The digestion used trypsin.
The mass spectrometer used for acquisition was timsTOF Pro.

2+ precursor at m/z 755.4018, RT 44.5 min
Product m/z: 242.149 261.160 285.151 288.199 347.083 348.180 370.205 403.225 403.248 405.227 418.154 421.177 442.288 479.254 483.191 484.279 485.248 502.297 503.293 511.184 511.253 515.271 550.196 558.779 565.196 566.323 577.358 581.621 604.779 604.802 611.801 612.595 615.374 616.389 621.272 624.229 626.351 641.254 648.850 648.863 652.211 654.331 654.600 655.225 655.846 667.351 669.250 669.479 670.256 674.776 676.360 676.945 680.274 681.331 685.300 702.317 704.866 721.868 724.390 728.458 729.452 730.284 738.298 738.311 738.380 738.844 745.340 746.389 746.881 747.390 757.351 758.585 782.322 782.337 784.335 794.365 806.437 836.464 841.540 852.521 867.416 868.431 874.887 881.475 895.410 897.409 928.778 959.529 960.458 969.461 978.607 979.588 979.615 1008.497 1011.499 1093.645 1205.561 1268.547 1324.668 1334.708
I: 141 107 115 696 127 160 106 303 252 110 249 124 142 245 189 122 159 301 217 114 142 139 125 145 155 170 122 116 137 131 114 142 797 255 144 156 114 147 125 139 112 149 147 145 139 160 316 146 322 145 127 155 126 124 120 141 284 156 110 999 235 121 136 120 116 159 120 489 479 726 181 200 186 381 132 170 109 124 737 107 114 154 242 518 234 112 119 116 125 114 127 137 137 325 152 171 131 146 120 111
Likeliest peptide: TGGSDNHLILVDLR, probability 0.99
Modifications: none
Chemical formula: C64H108N20O22
Calculated monoisotopic mass: 1508.7947 Da
Mass error: -3.7 ppm
Intensity explained: 39%
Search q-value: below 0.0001
Measured neutral mass: 1508.789 Da
Cleavage: one end was not made by the enzyme
Residues whose order the peaks leave open: G3-D5, L13-R14
Ion assignments: y2 288.20 | y3 403.23 | b5 418.15 | y4-H2O 484.28 | y4 502.30 | b12²⁺ 611.80 | y5 615.37 | a7 641.25 | y12-H2O²⁺ 667.35 | b7 669.25 | y12²⁺ 676.36 | y13²⁺ 704.87 | y6 728.46 | precursor-H2O²⁺ 746.39 | precursor-NH3²⁺ 746.88 | b8 782.34 | y7 841.54 | a9 867.42 | b9 895.41 | y8 978.61 | y8 iso1 979.62 | b10 1008.50 | b12-NH3 1205.56